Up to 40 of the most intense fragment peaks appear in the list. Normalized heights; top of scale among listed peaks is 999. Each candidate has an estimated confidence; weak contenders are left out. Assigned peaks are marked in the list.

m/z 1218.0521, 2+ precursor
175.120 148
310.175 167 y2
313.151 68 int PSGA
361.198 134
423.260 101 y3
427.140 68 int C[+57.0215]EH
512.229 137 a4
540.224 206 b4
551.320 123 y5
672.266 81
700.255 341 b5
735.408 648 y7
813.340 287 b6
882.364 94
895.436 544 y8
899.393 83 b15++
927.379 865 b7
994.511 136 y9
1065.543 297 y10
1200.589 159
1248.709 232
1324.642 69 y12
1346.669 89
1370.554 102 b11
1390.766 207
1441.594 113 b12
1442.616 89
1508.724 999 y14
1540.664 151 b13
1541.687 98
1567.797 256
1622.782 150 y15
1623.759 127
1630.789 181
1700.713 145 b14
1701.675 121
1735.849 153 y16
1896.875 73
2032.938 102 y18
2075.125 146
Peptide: IC[+57.0215]EHC[+57.0215]LNPSC[+57.0215]VAVC[+57.0215]PSGALYK
Reliability: 99%
Elemental formula: C102H163N29O32S4
Monoisotopic mass: 2434.0902 Da
Error: -0.2 ppm
Matched intensity: 73%
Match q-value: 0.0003
Order taken from the database: I1-E3, P8-S9, C10-V11, G17-A18, Y20-K21

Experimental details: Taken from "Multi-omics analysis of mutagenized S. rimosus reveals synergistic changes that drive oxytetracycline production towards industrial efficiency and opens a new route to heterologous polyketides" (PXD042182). In terms of species, the sample is from Streptomyces rimosus subsp. rimosus. Recorded for this sample: material: cells. Digestion enzyme: trypsin. Recorded on Q Exactive HF. Peaks come from MaxQuant's processed lists, in which most multiply charged fragments are given as 1+.